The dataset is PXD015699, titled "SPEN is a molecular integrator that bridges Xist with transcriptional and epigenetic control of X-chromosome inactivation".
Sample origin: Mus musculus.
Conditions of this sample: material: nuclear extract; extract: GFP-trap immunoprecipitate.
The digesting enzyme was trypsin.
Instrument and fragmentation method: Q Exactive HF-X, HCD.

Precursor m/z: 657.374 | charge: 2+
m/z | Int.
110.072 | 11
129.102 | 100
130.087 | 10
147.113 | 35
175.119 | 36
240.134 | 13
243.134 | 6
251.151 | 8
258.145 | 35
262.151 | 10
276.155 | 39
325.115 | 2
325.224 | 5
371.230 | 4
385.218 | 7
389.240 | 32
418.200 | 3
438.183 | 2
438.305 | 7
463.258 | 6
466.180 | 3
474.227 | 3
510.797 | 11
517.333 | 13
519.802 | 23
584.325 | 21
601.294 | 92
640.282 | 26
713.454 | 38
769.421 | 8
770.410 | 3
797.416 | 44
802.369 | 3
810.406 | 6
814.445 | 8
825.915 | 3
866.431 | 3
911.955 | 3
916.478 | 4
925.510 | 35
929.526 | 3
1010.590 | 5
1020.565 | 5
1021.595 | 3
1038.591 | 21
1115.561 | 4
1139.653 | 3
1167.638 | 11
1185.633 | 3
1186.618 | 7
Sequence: VERTDPVKIEK, 99%
Calculated mass: 1312.7351 Da; Share of listed intensity explained: 77%; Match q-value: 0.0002; From protein: Zinc finger protein 296 (Znf296, E9Q6W4); Position in protein: 339-349; Measured neutral mass: 1312.733 Da; Residues the ladder does not order: V1-R3, T4-D5, P6-V7
Peak assignments: y1-18 (129.102), b5 (601.294), b7 (797.416), y2 (276.155), y6 (713.454), y1 (147.113), b8 (925.510), y2-18 (258.145), y3 (389.240), b9(2+) (519.802), b9 (1038.591), b10(2+) (584.325), y4 (517.333), b9-18(2+) (510.797), b10 (1167.638), y1-17 (130.087), a7 (769.421), PVKI internal (438.305), b3 (385.218), b8(2+) (463.258), IE internal (243.134), PVK internal (325.224), y3-18 (371.230), y8 (929.526)